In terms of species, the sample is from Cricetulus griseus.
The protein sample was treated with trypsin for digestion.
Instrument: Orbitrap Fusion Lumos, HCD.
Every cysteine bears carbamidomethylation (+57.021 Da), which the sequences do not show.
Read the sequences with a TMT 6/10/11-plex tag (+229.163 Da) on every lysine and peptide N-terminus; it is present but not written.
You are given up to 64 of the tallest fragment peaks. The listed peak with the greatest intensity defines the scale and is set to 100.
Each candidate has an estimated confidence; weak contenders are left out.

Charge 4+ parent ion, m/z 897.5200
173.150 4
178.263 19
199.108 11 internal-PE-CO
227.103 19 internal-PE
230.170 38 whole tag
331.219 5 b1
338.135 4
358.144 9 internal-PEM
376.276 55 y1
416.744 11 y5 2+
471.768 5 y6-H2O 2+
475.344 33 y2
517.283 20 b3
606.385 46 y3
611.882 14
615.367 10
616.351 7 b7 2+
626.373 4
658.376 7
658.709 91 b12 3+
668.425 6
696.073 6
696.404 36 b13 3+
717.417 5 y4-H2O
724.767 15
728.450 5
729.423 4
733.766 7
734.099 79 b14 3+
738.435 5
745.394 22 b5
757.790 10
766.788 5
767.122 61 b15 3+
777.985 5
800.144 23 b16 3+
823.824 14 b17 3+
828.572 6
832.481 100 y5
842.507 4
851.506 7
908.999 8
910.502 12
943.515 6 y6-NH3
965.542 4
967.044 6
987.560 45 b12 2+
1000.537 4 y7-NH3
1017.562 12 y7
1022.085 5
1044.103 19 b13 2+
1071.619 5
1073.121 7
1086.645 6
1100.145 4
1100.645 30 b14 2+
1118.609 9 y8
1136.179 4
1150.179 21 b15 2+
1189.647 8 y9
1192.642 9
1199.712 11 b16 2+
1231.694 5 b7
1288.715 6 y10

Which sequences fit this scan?
TADLDKEVNKGDILVVATGQPEMVK (secure)

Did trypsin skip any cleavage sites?
The sequence shows 2: after K6 and K10.

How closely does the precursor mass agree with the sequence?
The theoretical m/z is 897.5189, which gives an error of +1.3 ppm.

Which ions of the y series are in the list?
y1, y2, y3, y5, y7, y8, y9 and y10.

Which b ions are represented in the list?
b1, b3, b5, b7, b12, b13, b14, b15, b16 and b17.